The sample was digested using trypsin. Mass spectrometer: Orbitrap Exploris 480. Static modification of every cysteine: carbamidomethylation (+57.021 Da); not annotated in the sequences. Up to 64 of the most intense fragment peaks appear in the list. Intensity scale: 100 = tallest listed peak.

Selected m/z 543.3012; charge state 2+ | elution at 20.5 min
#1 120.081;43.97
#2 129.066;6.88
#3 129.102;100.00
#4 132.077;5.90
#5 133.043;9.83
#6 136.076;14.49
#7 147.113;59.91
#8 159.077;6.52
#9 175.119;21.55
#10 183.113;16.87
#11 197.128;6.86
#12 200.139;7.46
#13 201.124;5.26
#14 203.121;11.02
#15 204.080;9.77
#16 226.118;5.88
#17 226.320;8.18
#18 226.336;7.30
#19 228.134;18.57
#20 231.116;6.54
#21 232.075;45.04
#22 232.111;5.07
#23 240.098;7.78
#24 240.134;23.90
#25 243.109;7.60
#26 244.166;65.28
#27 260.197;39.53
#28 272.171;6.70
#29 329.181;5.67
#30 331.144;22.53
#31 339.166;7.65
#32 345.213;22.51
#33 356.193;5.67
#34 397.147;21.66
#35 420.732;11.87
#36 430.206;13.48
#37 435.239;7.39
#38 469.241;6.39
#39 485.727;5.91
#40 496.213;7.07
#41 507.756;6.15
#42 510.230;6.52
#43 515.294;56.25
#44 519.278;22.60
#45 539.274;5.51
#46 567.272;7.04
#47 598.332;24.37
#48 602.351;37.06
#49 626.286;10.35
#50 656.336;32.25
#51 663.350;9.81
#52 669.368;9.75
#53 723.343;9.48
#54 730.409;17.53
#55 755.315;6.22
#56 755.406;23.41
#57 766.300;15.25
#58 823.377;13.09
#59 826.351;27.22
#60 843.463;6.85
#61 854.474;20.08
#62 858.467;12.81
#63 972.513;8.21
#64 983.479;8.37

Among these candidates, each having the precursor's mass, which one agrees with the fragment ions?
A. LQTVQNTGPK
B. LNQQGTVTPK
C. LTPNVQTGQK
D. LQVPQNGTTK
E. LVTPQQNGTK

Choice B, LNQQGTVTPK. Per candidate, the matched b and y ions number 3 for A, 9 for B, 2 for C, 2 for D and 2 for E.

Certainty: 99%
Peak assignments:
y1: 147.113
y2: 244.166
y3: 345.213
y6: 602.351
y7: 730.409
y8: 858.467
y9: 972.513
b2: 228.134
b3: 356.193
y1-18: 129.102
y8-18^2: 420.732
b3-17: 339.166
a2: 200.139